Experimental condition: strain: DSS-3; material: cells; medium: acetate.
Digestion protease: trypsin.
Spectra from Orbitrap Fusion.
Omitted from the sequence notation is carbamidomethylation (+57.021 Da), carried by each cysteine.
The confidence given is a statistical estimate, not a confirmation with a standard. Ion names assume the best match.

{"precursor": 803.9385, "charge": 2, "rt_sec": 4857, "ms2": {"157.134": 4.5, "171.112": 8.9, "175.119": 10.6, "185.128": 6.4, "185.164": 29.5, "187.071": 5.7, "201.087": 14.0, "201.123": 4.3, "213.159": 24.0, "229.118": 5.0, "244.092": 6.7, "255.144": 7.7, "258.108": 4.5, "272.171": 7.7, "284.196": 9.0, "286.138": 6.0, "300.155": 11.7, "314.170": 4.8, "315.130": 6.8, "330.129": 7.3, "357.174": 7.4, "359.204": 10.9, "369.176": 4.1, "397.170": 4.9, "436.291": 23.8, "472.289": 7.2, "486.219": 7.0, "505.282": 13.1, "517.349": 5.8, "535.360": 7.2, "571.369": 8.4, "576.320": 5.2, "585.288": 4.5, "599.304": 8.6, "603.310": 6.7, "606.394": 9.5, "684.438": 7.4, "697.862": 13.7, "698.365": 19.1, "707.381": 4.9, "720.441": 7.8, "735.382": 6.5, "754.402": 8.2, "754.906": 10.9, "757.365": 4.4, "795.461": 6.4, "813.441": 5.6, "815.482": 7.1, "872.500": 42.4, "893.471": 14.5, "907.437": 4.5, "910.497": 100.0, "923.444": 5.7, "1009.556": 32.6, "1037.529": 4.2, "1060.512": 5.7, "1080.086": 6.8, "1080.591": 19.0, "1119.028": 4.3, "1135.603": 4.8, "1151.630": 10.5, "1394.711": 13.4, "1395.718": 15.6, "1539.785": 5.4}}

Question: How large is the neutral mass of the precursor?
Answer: Take the m/z, subtract 1.00728, multiply what remains by 2, and you get 1605.862 Da.

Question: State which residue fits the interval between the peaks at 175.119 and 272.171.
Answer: gap=97.052; residue=proline (P); residue mass=97.053

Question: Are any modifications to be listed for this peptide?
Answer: No, there is none to report.

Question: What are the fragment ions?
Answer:
mz,ion
171.112,LG internal
175.119,y1
185.164,a2
187.071,GE internal
201.087,EA internal
201.123,LS internal
213.159,b2
244.092,GGE internal
255.144,y2-NH3
258.108,GEA internal
272.171,y2
315.130,GGEA internal
357.174,LGGE internal
359.204,y3
472.289,y4
505.282,y9++
576.320,y11++
684.438,y6
697.862,y14++
698.365,y14++ iso1
707.381,a8
735.382,b8
754.402,y15++
754.906,y15++ iso1
815.482,y7
872.500,y8
923.444,b10
1009.556,y9
1080.591,y10
1135.603,b12
1151.630,y11
1394.711,y14
1395.718,y14 iso1

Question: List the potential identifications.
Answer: VLGGEAAHGMIVLSPR
Confidence: 0.99
Likely co-fragmented peptide: VLAEEGVPPLKVANGD (2+, m/z 804.43): b3 284.196, b6 599.304, y6 603.310, y8 813.441, y9 910.497